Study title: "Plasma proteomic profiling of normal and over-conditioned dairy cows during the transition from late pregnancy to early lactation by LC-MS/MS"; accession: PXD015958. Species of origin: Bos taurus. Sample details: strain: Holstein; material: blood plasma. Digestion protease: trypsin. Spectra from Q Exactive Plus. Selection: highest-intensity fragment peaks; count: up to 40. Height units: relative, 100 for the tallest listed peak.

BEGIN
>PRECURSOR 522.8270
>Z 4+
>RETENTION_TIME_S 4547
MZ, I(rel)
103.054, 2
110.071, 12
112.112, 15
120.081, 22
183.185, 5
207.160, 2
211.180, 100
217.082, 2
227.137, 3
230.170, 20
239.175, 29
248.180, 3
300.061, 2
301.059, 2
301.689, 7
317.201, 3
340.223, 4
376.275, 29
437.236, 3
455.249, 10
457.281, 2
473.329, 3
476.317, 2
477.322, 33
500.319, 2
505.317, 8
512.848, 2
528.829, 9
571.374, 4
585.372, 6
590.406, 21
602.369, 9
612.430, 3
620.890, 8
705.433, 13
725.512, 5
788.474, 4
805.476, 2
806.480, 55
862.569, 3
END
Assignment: (tmt)-VVIALHHGLAVFPEK(tmt)
Confidence in the match: 90%
Mods: a TMT 6/10/11-plex tag on the N-terminus and a TMT 6/10/11-plex tag on K15 | Chemical formula: C94[13C]8H164N22[15N]2O22 | Theoretical neutral mass: 2087.2661 Da | Precursor mass error: +6.1 ppm | Matched intensity: 30% | From protein: Complement component 4A (C4A, A0AAA9S3H4) | Termini: one end was not made by the enzyme
Identified fragments:
mz,ion
376.275,y1
505.317,y2
602.369,y3
301.689,y3^2
612.430,b4
725.512,b5
862.569,b6
500.319,b7^2
528.829,b8^2
585.372,b9^2
620.890,b10^2
110.071,imm H
120.081,imm F
230.170,tag ion